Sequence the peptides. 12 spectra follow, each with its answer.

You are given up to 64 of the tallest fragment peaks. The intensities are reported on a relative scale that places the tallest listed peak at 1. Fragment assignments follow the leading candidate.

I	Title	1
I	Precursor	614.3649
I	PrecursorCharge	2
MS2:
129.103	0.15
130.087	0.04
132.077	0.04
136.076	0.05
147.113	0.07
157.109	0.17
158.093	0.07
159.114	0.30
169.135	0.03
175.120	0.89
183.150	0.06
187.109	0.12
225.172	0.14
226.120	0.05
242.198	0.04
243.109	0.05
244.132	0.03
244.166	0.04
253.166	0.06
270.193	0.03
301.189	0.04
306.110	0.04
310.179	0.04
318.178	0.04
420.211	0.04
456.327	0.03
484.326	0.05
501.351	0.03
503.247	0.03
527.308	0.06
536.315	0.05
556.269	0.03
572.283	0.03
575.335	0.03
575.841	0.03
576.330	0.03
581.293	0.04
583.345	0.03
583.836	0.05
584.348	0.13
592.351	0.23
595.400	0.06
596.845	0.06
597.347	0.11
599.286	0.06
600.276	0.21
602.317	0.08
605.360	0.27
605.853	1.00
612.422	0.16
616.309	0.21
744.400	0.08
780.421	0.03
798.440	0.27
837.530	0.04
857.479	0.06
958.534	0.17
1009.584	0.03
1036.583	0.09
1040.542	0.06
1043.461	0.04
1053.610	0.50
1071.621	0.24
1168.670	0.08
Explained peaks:
y1 175.120
y5 616.309
y6 744.400
y7 857.479
y8 958.534
y9 1071.621
y9 2+ 536.315
b2 270.193
b4 484.326
b5 612.422
b7 837.530
b9 1053.610
b9 2+ 527.308
y1-H2O 157.109
y1-NH3 158.093
y5-NH3 599.286
b2-NH3 253.166
b5-NH3 595.400
b9-NH3 1036.583
a2 242.198
p-H2O 2+ 605.360
p-NH3 2+ 605.853
int. PQ 226.120
Candidate: RITIKPQTDR
Certainty: 99%
Not ruled out: none
Modifications: none
Chemical formula: C52H94N18O16
Precursor mass error: +4.7 ppm
Order taken from the database: P6-Q7, T8-D9

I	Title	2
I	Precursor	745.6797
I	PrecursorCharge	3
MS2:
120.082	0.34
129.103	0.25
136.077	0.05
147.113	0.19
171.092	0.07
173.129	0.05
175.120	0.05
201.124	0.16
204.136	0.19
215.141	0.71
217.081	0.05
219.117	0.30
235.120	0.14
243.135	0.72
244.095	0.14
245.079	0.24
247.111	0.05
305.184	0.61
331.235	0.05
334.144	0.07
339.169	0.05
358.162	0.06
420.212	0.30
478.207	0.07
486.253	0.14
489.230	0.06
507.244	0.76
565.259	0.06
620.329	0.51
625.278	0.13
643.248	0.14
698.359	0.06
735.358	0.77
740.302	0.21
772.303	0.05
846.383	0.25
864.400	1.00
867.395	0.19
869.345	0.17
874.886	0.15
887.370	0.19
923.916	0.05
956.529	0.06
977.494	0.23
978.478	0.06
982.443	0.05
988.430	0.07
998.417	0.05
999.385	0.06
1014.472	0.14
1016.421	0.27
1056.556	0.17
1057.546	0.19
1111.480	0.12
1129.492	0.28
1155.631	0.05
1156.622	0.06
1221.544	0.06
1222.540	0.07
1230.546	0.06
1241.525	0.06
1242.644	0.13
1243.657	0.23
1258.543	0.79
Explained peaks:
y1 147.113
y2 204.136
y3 305.184
y4 420.212
y5 507.244
y6 620.329
y7 735.358
y8 864.400
y9 977.494
y11 1221.544
y15 2+ 874.886
b2 243.135
b7 867.395
b8 1014.472
b9 1129.492
b9 2+ 565.259
b10 1258.543
y1-H2O 129.103
y5-H2O 489.230
y8-H2O 846.383
y17-NH3 2+ 988.430
b9-H2O 1111.480
b10-NH3 1241.525
a2 215.141
a10 1230.546
int. IS-CO 173.129
int. IS 201.124
int. DT 217.081
int. PH 235.120
int. NE 244.095
int. DE 245.079
int. DEI 358.162
int. PHNE 478.207
int. PHNEF 625.278
int. PHNEFD 740.302
immonium F 120.082
y11 iso1 1222.540
Candidate: IEFPHNEFDEIEDISDTGK
Certainty: 99%
Not ruled out: none
Modifications: none
Chemical formula: C98H143N23O37
Precursor mass error: +7.0 ppm
Order taken from the database: I1-E2, F3-P4, H5-E7

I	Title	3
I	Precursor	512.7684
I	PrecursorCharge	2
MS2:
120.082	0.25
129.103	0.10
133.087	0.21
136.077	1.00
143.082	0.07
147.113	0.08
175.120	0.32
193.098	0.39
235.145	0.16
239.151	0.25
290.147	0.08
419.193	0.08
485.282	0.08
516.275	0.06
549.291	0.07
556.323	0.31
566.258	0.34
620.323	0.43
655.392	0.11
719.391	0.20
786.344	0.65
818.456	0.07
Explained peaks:
y1 175.120
y5 620.323
y6 719.391
b2 143.082
y5-CH4SO 556.323
y6-CH4SO 655.392
y7-CH4SO 818.456
immonium Y 136.077
Candidate: AAYVAVM(ox)QR
Certainty: 99%
Not ruled out: none
Modifications: oxidation on M7
Chemical formula: C44H73N13O13S
Precursor mass error: +5.0 ppm
Order taken from the database: A5-Q8

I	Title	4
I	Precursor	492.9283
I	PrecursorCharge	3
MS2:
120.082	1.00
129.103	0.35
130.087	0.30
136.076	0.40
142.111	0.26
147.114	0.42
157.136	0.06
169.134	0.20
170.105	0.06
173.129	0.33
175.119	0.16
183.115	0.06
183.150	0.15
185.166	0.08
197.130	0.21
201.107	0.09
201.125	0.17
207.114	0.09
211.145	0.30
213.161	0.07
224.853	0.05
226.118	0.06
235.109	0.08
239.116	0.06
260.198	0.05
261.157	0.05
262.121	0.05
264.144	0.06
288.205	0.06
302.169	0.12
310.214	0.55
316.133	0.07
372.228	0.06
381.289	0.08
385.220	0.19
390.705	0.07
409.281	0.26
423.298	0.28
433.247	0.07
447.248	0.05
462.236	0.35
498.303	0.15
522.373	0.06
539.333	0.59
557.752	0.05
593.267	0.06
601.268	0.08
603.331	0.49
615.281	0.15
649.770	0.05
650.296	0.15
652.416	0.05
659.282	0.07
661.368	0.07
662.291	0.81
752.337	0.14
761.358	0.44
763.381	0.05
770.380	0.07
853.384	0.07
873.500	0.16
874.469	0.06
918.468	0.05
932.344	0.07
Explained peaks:
y1 175.119
y2 288.205
y5 603.331
y5 2+ 302.169
b5 662.291
b6 761.358
y5-CH4SO 539.333
y6-CH4SO 652.416
int. VLP 310.214
int. PAM(ox) 316.133
immonium F 120.082
Candidate: DRFQDVLPAM(ox)IR
Certainty: 90%
Not ruled out: none
Modifications: oxidation on M10
Chemical formula: C64H105N19O19S
Precursor mass error: +5.1 ppm
Order taken from the database: D1-D5, P8-M10

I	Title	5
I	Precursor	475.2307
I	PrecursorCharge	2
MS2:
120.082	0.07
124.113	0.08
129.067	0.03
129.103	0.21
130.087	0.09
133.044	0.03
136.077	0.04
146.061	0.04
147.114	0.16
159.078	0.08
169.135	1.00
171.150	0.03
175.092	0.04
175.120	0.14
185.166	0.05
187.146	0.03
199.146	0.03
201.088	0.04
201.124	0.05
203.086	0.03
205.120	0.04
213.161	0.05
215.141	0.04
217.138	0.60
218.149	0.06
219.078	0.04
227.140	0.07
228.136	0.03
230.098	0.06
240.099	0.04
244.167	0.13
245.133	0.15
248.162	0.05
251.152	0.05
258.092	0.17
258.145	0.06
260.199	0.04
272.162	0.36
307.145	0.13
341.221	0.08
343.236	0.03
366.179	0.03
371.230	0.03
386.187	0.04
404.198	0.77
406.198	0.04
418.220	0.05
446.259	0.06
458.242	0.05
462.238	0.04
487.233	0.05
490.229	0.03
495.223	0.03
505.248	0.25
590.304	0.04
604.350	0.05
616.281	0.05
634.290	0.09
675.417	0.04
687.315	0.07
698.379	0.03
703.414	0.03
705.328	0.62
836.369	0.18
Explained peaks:
y1 147.114
y2 307.145
y3 404.198
y4 505.248
y5 634.290
y6 705.328
y7 836.369
b2 245.133
y1-H2O 129.103
y1-NH3 130.087
y3-H2O 386.187
y4-H2O 487.233
y5-H2O 616.281
y6-H2O 687.315
a2 217.138
int. MA-CO 175.092
int. AE 201.088
int. MA 203.086
int. PC(cam)-CO 230.098
int. PC(cam) 258.092
immonium C(cam) 133.044
Candidate: LMAETPC(cam)K
Certainty: 99%
Not ruled out: none
Modifications: carbamidomethylation on C7
Chemical formula: C39H68N10O13S2
Precursor mass error: +6.3 ppm
Order taken from the database: none

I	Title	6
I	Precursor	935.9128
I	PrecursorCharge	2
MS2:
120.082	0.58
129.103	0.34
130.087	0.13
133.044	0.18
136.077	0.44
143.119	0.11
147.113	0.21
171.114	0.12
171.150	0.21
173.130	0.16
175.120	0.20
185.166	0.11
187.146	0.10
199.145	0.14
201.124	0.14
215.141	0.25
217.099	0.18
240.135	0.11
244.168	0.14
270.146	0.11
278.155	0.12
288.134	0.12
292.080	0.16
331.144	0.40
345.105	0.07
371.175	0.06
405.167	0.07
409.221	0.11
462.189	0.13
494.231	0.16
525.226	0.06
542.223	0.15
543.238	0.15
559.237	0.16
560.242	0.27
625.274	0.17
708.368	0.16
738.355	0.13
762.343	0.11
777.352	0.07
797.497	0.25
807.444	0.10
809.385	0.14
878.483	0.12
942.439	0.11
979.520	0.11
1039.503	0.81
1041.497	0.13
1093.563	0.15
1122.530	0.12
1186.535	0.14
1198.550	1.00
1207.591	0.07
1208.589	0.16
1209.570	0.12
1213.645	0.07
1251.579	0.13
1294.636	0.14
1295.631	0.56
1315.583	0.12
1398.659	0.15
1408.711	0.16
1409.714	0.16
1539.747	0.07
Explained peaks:
y1 147.113
y2 278.155
y4 494.231
y5 625.274
y6 738.355
y8 942.439
y9 1039.503
y10 1186.535
y11 1315.583
y1-H2O 129.103
y1-NH3 130.087
y11-CH4SO 1251.579
b2-H2O 217.099
b3-H2O 288.134
immonium F 120.082
immonium Y 136.077
Candidate: FSASYEM(ox)PGFLMSEMK
Certainty: 99%
Not ruled out: none
Modifications: oxidation on M7
Chemical formula: C83H123N17O26S3
Precursor mass error: +6.6 ppm
Order taken from the database: F1-Y5, G9-F10, S13-E14

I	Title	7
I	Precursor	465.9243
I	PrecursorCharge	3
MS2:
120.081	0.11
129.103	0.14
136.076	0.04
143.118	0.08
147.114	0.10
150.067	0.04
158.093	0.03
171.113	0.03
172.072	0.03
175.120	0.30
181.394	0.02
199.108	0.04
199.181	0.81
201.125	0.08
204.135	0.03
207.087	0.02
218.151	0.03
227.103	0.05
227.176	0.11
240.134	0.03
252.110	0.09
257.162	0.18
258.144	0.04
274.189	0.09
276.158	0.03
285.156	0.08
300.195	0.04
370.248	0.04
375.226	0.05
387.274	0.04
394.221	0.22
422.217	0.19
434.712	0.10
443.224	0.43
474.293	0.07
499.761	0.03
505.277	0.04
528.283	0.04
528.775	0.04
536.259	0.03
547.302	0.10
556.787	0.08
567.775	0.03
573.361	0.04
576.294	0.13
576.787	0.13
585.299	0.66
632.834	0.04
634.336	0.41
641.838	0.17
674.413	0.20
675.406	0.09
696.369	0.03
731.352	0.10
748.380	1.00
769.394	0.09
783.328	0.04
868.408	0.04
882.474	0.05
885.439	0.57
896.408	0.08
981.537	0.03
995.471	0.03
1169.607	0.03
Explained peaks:
y1 175.120
y2 274.189
y3 387.274
y4 547.302
y5 634.336
y6 748.380
y7 885.439
y7 2+ 443.224
y8 2+ 499.761
y9 2+ 528.283
y10 2+ 556.787
y11 2+ 585.299
y12 2+ 641.838
b2 227.176
y1-NH3 158.093
y2-NH3 257.162
y3-NH3 370.248
y6-NH3 731.352
y7-NH3 868.408
y7-NH3 2+ 434.712
y11-H2O 2+ 576.294
y11-NH3 2+ 576.787
y12-H2O 2+ 632.834
a2 199.181
int. LG-CO 143.118
int. LG 171.113
int. GGG 172.072
int. HN 252.110
int. LGGG 285.156
int. GLHN 422.217
Candidate: LLGGGLHNSC(cam)IVR
Certainty: 99%
Not ruled out: none
Modifications: carbamidomethylation on C10
Chemical formula: C59H102N20O17S
Precursor mass error: +4.2 ppm
From protein: T-complex protein 1 subunit theta (CCT8, Q94K05)
Order taken from the database: none

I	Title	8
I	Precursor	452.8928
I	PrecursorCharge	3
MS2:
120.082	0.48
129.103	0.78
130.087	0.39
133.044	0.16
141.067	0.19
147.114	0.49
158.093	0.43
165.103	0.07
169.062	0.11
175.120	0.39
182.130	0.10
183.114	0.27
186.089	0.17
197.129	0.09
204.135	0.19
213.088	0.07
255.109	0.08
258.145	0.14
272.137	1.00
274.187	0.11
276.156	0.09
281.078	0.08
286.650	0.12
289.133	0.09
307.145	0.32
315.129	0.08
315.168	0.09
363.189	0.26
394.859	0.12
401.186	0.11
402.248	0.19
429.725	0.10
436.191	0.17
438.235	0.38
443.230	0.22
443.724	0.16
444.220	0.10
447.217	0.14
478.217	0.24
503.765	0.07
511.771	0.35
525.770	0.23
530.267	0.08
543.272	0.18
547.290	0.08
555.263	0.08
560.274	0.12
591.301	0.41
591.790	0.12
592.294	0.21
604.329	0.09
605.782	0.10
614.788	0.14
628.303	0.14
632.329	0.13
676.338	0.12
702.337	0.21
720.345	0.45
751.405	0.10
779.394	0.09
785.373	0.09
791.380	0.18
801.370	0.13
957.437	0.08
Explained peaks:
y1 147.114
y2 276.156
y5 785.373
y8 2+ 543.272
b2 272.137
b5 2+ 286.650
b9 2+ 605.782
y1-H2O 129.103
y1-NH3 130.087
y2-H2O 258.145
y3-H2O 444.220
b2-NH3 255.109
b5-NH3 555.263
p-NH3 3+ 447.217
Candidate: RDSGRHWWEK
Certainty: 90%
Not ruled out: none
Modifications: none
Chemical formula: C60H85N21O16
Precursor mass error: +6.1 ppm
Order taken from the database: R1-D2, S3-R5, H6-W8

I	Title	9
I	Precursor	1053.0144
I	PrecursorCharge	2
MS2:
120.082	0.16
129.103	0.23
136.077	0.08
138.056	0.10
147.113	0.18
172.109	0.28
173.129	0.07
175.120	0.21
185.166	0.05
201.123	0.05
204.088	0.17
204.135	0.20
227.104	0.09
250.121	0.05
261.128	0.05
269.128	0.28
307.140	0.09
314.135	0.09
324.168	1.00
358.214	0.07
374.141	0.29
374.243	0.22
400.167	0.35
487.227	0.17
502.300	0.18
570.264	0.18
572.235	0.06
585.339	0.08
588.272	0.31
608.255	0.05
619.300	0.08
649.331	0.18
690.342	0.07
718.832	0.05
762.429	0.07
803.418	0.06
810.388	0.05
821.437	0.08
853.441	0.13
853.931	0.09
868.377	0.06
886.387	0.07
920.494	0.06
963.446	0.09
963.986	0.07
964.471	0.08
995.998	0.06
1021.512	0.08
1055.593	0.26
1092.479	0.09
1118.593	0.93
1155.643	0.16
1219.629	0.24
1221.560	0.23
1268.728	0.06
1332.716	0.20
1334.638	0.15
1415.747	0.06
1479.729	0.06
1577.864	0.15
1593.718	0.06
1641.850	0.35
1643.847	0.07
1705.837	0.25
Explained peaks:
y1 147.113
y2 204.135
y4 374.243
y6 502.300
y7 649.331
y8 762.429
y10 920.494
y12 1118.593
y13 1219.629
y14 1332.716
y15 1479.729
y17 1705.837
y17 2+ 853.441
y20 2+ 995.998
b4 269.128
b5 400.167
b9 886.387
y1-H2O 129.103
y7-CH4SO 585.339
y13-CH4SO 1155.643
y14-CH4SO 1268.728
y17-CH4SO 1641.850
y17-CH4SO 2+ 821.437
y20-CH4SO 2+ 963.986
b7-H2O 608.255
b9-H2O 868.377
int. PEM(ox) 374.141
int. PEM(ox)L 487.227
int. PEM(ox)LT 588.272
Candidate: GGPGMPEM(ox)LTPTSAIM(ox)GAGLGK
Certainty: 99%
Not ruled out: none
Modifications: oxidation on M8 and oxidation on M16
Chemical formula: C88H149N23O30S3
Precursor mass error: +6.6 ppm
Order taken from the database: P3-G4, P6-E7, P11-T12, S13-A14, G17-A18, G19-L20

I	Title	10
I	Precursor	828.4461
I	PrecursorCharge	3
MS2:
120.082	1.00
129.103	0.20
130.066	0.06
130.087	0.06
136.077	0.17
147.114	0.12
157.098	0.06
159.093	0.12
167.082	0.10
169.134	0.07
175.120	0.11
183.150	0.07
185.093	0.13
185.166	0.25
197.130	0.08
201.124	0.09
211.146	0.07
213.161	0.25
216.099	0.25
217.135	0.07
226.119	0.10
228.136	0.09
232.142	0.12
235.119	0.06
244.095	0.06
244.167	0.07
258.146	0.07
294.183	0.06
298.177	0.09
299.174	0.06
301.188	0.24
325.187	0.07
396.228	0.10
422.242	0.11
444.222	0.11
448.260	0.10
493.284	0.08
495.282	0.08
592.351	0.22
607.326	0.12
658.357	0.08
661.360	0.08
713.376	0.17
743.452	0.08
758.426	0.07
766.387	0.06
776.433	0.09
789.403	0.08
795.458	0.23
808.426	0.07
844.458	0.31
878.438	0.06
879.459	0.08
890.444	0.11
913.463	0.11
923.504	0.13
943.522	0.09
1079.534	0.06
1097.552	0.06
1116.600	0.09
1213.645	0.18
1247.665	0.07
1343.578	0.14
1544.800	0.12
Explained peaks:
y1 147.114
y3 301.188
y4 448.260
y7 795.458
y10 1116.600
y11 1213.645
y11 2+ 607.326
y14 1544.800
b2 201.124
y1-H2O 129.103
y1-NH3 130.087
int. PPV 294.183
int. VQA 299.174
int. PVQ 325.187
int. PVQA 396.228
int. PPVQ 422.242
int. PPVQA 493.284
int. PPVQAV 592.351
immonium F 120.082
Candidate: LSFPPVQAVPSFPSSFPHLFPGK
Certainty: 90%
Not ruled out: none
Modifications: none
Chemical formula: C122H175N27O29
Precursor mass error: +4.7 ppm
Order taken from the database: L1-S2, F3-V9, P10-F12, S14-F16, P17-L19, P21-G22

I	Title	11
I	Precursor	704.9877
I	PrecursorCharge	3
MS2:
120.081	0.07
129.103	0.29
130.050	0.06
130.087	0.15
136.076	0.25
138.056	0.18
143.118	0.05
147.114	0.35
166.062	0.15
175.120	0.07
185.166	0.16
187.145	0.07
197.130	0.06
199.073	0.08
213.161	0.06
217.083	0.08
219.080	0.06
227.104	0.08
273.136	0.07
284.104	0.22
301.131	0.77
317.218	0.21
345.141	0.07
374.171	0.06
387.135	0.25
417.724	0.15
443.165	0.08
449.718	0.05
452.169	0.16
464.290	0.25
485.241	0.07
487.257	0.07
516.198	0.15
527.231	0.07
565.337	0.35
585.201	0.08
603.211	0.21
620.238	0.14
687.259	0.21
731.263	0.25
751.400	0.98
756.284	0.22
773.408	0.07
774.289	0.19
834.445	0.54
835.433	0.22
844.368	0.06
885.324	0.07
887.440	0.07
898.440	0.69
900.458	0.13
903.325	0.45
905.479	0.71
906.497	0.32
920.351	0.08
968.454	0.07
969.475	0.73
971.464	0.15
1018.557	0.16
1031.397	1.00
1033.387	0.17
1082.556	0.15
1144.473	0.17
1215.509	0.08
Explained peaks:
y1 147.114
y3 317.218
y4 464.290
y5 565.337
y7 751.400
y8 898.440
y8 2+ 449.718
y9 969.475
y9 2+ 485.241
y10 1082.556
b2 301.131
b4 527.231
b5 687.259
b6 774.289
b7 903.325
b7 2+ 452.169
b8 1031.397
b8 2+ 516.198
b9 1144.473
b10 1215.509
y1-H2O 129.103
y1-NH3 130.087
y8-CH4SO 2+ 417.724
y9-CH4SO 905.479
y10-CH4SO 1018.557
b6-H2O 756.284
b7-H2O 885.324
b7-H2O 2+ 443.165
a2 273.136
int. SE-H2O 199.073
int. SE 217.083
int. AM(ox) 219.080
int. PE 227.104
int. SEQ 345.141
int. PEC(cam) 387.135
int. PEC(cam)SE 603.211
immonium F 120.081
immonium Y 136.076
Candidate: YHPEC(cam)SEQLAM(ox)GETFGIK
Certainty: 99%
Not ruled out: none
Modifications: carbamidomethylation on C5 and oxidation on M11
Chemical formula: C91H137N23O31S2
Precursor mass error: +5.7 ppm
Order taken from the database: Y1-H2, P3-E4, G12-E13, G16-I17

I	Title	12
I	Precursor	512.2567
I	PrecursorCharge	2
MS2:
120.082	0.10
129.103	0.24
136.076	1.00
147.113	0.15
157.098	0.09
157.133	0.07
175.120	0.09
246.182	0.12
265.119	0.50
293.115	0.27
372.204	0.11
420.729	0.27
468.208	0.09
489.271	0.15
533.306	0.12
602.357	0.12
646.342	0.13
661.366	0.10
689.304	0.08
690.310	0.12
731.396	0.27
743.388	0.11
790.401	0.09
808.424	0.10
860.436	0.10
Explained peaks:
y1 147.113
y2 246.182
y5 489.271
y6 602.357
y7 731.396
y8 860.436
b2 293.115
y1-H2O 129.103
a2 265.119
immonium Y 136.076
Candidate: YEELGGEVK
Certainty: 99%
Not ruled out: none
Modifications: none
Chemical formula: C45H70N10O17
Precursor mass error: +6.6 ppm
Order taken from the database: G5-E7

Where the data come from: The specimen is from Arabidopsis thaliana. Digested with trypsin. Recorded on Q Exactive.